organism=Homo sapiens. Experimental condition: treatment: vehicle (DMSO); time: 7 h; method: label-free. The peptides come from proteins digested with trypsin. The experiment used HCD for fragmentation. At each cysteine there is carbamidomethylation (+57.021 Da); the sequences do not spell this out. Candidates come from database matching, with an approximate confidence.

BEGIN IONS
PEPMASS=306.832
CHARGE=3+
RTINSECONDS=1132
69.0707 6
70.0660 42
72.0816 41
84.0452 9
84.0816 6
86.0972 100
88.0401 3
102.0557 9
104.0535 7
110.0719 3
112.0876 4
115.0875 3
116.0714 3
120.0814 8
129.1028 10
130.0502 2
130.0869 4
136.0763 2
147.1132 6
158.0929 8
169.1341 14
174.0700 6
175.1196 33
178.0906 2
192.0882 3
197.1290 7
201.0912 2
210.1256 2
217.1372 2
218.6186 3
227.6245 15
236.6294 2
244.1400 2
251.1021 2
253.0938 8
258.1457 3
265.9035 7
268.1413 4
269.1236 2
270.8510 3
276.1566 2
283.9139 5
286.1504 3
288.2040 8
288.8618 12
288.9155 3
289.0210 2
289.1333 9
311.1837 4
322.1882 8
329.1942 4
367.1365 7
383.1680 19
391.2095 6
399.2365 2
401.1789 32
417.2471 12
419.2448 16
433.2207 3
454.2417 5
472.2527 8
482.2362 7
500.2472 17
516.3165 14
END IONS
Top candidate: ERDVIMR (prob. 0.75)
Measured neutral mass: 917.474 Da
Peaks accounted for: {"imm V": 72.0816, "imm E-H2O": 84.0452, "imm L/I": 86.0972, "imm D": 88.0401, "a1": 102.0557, "imm M": 104.0535, "imm R-NH3": 112.0876, "y1-NH3": 158.0929, "y1": 175.1196, "b3-H2O²⁺": 192.0882, "b3²⁺": 201.0912, "y3²⁺": 210.1256, "b2-H2O": 268.1413, "b2-NH3": 269.1236, "b2": 286.1504, "y2-NH3": 289.1333, "b3-H2O": 383.1680, "b3": 401.1789, "y3": 419.2448, "a4": 472.2527, "b4-H2O": 482.2362, "b4": 500.2472}